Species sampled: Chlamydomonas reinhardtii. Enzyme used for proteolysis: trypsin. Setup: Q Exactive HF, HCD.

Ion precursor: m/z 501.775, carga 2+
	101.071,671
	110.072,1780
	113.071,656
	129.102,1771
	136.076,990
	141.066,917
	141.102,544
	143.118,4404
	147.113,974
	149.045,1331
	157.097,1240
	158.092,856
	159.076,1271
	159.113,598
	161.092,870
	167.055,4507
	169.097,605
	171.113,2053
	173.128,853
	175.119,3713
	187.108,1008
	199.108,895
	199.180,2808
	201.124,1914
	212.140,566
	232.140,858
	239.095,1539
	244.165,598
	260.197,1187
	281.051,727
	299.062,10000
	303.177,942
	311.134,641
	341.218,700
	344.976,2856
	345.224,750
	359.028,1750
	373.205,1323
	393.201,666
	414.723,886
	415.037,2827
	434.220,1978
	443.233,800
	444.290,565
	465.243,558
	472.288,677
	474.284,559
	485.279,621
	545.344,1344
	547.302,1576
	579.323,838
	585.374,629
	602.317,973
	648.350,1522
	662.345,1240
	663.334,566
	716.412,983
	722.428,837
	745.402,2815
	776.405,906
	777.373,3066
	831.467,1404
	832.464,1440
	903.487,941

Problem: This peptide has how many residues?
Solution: Number of residues: 10.

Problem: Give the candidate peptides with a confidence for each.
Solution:
#1 VGTPTLMGAR (confidence 99%)

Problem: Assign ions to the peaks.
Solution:
175.119,y1 +R
303.177,y3 +GA
434.220,y4 +M
547.302,y5 +L
648.350,y6 +T
745.402,y7 +P
373.205,y7^2+
157.097,b2 +VG
158.092,y1-NH3
414.723,y8-H2O^2+
443.233,y9-H2O^2+
129.102,a2

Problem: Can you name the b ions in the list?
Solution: b2.